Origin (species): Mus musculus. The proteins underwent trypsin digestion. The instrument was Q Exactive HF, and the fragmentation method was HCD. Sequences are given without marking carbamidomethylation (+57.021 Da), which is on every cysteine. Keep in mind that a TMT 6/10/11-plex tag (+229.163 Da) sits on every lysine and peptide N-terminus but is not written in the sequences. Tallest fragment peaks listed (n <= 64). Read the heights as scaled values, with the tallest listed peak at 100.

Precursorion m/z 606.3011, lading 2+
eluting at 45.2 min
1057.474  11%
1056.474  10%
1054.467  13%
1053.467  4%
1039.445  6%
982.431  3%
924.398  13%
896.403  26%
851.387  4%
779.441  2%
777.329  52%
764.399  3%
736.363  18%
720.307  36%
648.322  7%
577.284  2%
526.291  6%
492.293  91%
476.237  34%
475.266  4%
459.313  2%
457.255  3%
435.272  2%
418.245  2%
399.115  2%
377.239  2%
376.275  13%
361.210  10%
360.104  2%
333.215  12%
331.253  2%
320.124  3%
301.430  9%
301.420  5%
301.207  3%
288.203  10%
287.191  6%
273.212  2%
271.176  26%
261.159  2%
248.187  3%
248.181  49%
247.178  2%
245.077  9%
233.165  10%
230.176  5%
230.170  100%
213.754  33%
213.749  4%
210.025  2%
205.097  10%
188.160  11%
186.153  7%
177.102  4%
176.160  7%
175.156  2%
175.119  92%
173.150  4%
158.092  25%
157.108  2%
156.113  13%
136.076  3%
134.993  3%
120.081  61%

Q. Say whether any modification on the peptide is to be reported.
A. No modifications to list.

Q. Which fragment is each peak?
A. y1 at 175.119, y2 at 288.203, y3 at 435.272, y4 at 492.293, y6 at 736.363, y7 at 851.387, b1 at 361.210, b2 at 476.237, b4 at 720.307, b5 at 777.329, b6 at 924.398, y1-H2O at 157.108, y1-NH3 at 158.092, y2-NH3 at 271.176, y3-NH3 at 418.245, y4-NH3 at 475.266, a1 at 333.215, a3 at 577.284, a6 at 896.403, int(GF-CO) at 177.102, int(GF) at 205.097, int(FL-CO) at 233.165, int(DE) at 245.077, int(FL) at 261.159, int(DGF) at 320.124, int(DED) at 360.104, imm F at 120.081, tag ion at 230.170

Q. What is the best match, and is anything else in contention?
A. MDEDGFLR
Reliability: 99%

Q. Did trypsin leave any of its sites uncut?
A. Missed sites: 0.

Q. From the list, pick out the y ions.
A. y1, y2, y3, y4, y6 and y7.

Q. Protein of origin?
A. Teneurin-1 (Tenm1, Q9WTS4), residues 2218 to 2225 (not unique: other genes encoding it, 1).

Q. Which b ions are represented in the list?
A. b1, b2, b4, b5 and b6.